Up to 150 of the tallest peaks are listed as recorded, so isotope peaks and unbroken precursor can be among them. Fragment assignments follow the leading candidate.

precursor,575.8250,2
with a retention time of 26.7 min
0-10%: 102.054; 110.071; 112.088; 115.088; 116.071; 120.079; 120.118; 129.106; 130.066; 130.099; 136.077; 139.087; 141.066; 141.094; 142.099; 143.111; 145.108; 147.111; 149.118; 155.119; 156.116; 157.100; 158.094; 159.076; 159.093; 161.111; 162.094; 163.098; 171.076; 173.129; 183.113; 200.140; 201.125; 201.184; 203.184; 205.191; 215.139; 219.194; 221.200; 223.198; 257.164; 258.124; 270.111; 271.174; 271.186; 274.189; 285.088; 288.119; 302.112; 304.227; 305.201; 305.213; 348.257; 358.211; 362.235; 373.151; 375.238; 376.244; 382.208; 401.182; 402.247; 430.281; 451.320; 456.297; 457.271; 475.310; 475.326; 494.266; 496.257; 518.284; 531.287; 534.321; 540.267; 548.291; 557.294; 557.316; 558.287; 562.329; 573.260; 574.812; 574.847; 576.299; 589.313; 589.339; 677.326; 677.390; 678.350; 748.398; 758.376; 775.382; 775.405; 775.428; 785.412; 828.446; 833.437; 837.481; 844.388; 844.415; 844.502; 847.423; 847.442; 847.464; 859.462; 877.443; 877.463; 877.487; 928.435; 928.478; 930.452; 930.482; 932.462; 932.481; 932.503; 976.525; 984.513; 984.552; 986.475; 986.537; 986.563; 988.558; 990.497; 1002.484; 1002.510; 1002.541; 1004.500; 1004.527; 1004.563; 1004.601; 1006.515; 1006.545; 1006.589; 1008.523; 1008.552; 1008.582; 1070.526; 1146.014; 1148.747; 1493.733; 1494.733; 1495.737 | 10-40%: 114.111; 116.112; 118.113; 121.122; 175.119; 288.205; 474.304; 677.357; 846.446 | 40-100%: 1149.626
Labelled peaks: 112.088: Imm-R-NH3; 114.111: reporter; 116.112: reporter; 118.113: reporter; 120.118: reporter; 121.122: reporter; 158.094: y1-NH3; 159.093: Imm-W; 175.119: y1; 257.164: y2-NH3; 274.189: y2; 305.213: tag ion; 348.257: a1; 358.211: y3-NH3; 375.238: y3; 376.244: b1; 401.182: WDV internal; 456.297: y4-H2O; 457.271: y4-NH3; 474.304: y4; 475.310: y4 13C; 562.329: b2; 589.339: y5; 677.357: b3; 758.376: y6-NH3; 775.405: y6; 859.462: b5-H2O; 877.487: b5; 976.525: b6
Top candidate: (itraq8)-AWDVTVR
Assignment confidence: very strong, 99%
Modifications: an iTRAQ 8-plex tag on the N-terminus | Chemical formula: C45[13C]7H83N14[15N]O14 | Error: -8.2 ppm | Bonds covered: 6 of 6 | Protein's organism: Felis catus | Measured neutral mass: 1149.635 Da

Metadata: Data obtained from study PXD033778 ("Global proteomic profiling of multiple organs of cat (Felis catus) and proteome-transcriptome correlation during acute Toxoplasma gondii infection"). The specimen is from Felis catus. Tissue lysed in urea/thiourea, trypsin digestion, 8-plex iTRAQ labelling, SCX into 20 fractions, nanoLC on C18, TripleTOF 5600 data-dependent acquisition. Sample details: time: 7 days post-infection. The digest was prepared with trypsin. The spectra were recorded on TripleTOF 5600.